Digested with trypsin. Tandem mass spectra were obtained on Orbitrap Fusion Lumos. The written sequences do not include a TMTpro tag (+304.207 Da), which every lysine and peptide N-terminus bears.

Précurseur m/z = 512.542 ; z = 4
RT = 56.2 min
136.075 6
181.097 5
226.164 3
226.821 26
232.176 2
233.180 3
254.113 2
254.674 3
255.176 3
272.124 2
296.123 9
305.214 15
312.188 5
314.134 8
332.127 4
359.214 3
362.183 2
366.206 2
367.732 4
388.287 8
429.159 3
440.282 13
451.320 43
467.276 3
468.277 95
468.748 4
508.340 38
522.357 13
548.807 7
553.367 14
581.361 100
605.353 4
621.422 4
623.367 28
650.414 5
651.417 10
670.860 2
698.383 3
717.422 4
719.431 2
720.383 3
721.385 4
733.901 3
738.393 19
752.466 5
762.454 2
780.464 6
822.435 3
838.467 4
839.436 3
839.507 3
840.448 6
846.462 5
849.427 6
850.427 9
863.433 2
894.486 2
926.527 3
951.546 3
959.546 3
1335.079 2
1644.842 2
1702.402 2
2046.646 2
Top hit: YIAGEIHIEHEK
Certainty: 99%
Not ruled out: -
Modified residues: only the fixed ones; Measured neutral mass: 2046.139 Da
Annotated peaks:
- 451.320: y1
- 226.164: y1++
- 717.422: y3
- 359.214: y3++
- 846.462: y4
- 959.546: y5
- 548.807: y6++
- 366.206: y6+++
- 605.353: y7++
- 698.383: y9++
- 733.901: y10++
- 468.277: b1
- 581.361: b2
- 838.467: b5
- 951.546: b6
- 440.282: a1
- 553.367: a2
- 136.075: imm. Y
- 305.214: whole tag